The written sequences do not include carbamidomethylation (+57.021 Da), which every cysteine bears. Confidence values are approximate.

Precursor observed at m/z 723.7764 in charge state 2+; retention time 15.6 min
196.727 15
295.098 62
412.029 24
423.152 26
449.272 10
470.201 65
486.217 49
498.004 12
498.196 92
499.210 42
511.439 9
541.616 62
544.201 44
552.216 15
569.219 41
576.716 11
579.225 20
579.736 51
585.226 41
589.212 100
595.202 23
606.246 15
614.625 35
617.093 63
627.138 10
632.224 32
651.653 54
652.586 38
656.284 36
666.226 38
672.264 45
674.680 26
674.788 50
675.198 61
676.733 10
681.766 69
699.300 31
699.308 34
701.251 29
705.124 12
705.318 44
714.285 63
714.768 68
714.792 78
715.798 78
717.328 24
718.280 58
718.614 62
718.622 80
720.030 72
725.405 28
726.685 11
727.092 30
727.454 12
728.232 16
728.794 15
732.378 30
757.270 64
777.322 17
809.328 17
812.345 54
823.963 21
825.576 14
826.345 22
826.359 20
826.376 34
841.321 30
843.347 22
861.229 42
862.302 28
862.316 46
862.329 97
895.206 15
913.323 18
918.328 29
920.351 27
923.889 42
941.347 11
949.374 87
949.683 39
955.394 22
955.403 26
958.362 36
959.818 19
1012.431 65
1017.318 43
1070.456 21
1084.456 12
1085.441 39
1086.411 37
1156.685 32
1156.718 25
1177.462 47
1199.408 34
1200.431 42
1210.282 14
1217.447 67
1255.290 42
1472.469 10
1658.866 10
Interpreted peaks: y(6)-NH3++ at 423.15, a(5) at 470.20, b(5) at 498.20, y(9)++ at 579.23, b(6) at 585.23, y(4) at 589.21, b(7) at 672.26, parent-H3PO4++ at 674.79, parent-H2O++ at 714.77, y(6) at 862.33, y(7) at 949.37, y(8) at 1086.41
Peptide: SSDAHSSWY(+79.97)NGR
Conf.: 0.99
PTMs: phosphorylation on Y9
Elemental formula: C57H80N19O24P
Error: +1.5 ppm
Intensity explained: 20%
Bonds covered: 6 of 11
Protein match: RNA-binding motif protein, X-linked 2 (RBMX2, Q9Y388)
Species: Homo sapiens
Precursor neutral mass: 1445.538 Da
Order not shown by the fragments: S1-D3, Y9-R12

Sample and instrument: The material is from Homo sapiens. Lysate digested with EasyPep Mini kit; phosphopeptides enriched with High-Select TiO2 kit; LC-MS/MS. Recorded for this sample: strain: HEK293T; material: cell lysate; extract: TiO2 phosphopeptide enrichment. Proteins were subjected to digestion with trypsin.